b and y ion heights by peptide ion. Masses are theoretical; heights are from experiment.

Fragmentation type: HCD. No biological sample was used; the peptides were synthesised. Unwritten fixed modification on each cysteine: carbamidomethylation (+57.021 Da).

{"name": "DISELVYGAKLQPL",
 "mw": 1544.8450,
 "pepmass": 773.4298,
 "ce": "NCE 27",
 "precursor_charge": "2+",
 "mz": [132.102, 229.118, 229.155, 316.150, 357.213, 445.193, 470.297, 538.785, 558.277, 595.327, 598.392, 657.345, 659.356, 659.374, 669.429, 707.882, 715.916, 726.451, 820.409, 877.430, 889.514, 948.467, 988.583, 1076.562, 1101.667, 1189.646, 1230.709, 1317.705],
 "intensity": [15, 54, 999, 31, 22, 137, 6, 7, 162, 3, 59, 116, 7, 7, 33, 9, 3, 166, 37, 18, 278, 36, 109, 7, 38, 48, 8, 221],
 "annotation": ["y1", "b2", "y2", "b3", "y3", "b4", "y4", "b10++", "b5", "b11++", "y5", "b6", "b12++", "y12++", "y6", "b13++", "y13++", "y7", "b7", "b8", "y8", "b9", "y9", "b10", "y10", "b11", "y11", "b12"]}

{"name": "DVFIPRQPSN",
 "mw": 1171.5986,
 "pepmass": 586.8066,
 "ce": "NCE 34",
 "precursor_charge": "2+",
 "mz": [133.061, 215.103, 220.093, 317.146, 349.683, 362.171, 406.225, 445.204, 475.255, 601.305, 698.358, 728.409, 811.442, 856.468, 958.510, 1040.552],
 "intensity": [44, 442, 13, 162, 101, 408, 10, 9, 13, 20, 999, 10, 92, 15, 99, 6],
 "annotation": ["y1", "b2", "y2", "y3", "y6++", "b3", "y7++", "y4", "b4", "y5", "y6", "b6", "y7", "b7", "y8", "b9"]}

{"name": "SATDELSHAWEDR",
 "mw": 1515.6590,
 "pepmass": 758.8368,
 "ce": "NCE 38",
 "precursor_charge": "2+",
 "mz": [159.076, 175.119, 290.146, 375.151, 407.186, 419.188, 605.268, 676.305, 813.364, 900.396, 1013.480, 1142.522, 1257.549, 1358.597],
 "intensity": [273, 999, 197, 32, 116, 115, 206, 399, 270, 661, 209, 112, 58, 34],
 "annotation": ["b2", "y1", "y2", "b4", "y6++", "y3", "y4", "y5", "y6", "y7", "y8", "y9", "y10", "y11"]}

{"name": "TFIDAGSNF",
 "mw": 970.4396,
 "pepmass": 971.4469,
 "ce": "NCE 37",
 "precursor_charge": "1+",
 "mz": [166.086, 249.123, 280.129, 362.207, 477.234, 495.220, 548.271],
 "intensity": [50, 999, 119, 60, 127, 14, 21],
 "annotation": ["y1", "b2", "y2", "b3", "b4", "y5", "b5"]}

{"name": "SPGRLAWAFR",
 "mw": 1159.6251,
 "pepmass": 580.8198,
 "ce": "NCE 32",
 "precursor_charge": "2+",
 "mz": [175.119, 185.092, 322.187, 393.224, 398.215, 579.304, 582.336, 650.341, 763.425, 839.452, 986.521],
 "intensity": [307, 33, 13, 27, 50, 20, 999, 43, 50, 31, 17],
 "annotation": ["y1", "b2", "y2", "y3", "b4", "y4", "b6", "y5", "y6", "b8", "b9"]}

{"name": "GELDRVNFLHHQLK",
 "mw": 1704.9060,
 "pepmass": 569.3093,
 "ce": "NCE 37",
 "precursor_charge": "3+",
 "mz": [147.113, 187.071, 260.197, 331.690, 388.255, 525.314, 571.283, 591.307, 659.836, 662.373, 670.352, 703.886, 723.865, 760.428, 784.395, 931.463, 1044.547, 1181.606],
 "intensity": [999, 454, 628, 212, 197, 946, 149, 156, 153, 639, 105, 190, 435, 447, 933, 786, 684, 498],
 "annotation": ["y1", "b2", "y2", "y5++", "y3", "y4", "b5", "b10++", "b11++", "y5", "b6", "y11++", "b12++", "y12++", "b7", "b8", "b9", "b10"]}

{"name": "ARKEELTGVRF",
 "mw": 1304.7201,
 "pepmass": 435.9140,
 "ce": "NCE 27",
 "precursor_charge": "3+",
 "mz": [166.086, 228.146, 239.642, 243.145, 290.166, 307.666, 322.187, 346.708, 356.240, 364.208, 414.732, 421.256, 443.243, 478.277, 485.283, 492.777, 539.798, 570.828, 579.325, 614.326, 617.849, 692.409, 727.410, 821.452],
 "intensity": [17, 34, 3, 38, 97, 108, 38, 11, 43, 304, 69, 88, 30, 721, 75, 8, 8, 12, 999, 267, 4, 138, 88, 19],
 "annotation": ["y1", "b2", "y4++", "b4++", "y5++", "b5++", "y2", "y6++", "b3", "b6++", "b7++", "y3", "b8++", "y4", "b4", "b9++", "y9++", "b10++", "y5", "b5", "y10++", "y6", "b6", "y7"]}

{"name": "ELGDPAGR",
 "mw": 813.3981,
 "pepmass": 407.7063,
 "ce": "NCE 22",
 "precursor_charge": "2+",
 "mz": [175.119, 200.619, 232.140, 243.134, 258.132, 286.643, 300.155, 303.178, 343.185, 400.230, 415.182, 515.257, 572.279, 685.363],
 "intensity": [22, 297, 69, 62, 22, 22, 5, 42, 20, 999, 15, 38, 348, 11],
 "annotation": ["y1", "y4++", "y2", "b2", "y5++", "y6++", "b3", "y3", "y7++", "y4", "b4", "y5", "y6", "y7"]}

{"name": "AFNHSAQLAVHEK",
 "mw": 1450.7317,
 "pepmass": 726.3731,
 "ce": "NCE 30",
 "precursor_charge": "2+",
 "mz": [219.113, 276.155, 413.214, 470.215, 470.735, 512.283, 557.247, 560.299, 583.320, 588.799, 617.320, 628.284, 653.320, 756.342, 869.426, 895.500, 940.464, 982.532, 1039.532],
 "intensity": [147, 178, 767, 373, 104, 175, 377, 609, 368, 133, 695, 121, 694, 120, 292, 671, 536, 999, 780],
 "annotation": ["b2", "y2", "y3", "b4", "b9++", "y4", "b5", "y10++", "y5", "b11++", "y11++", "b6", "b12++", "b7", "b8", "y8", "b9", "y9", "b10"]}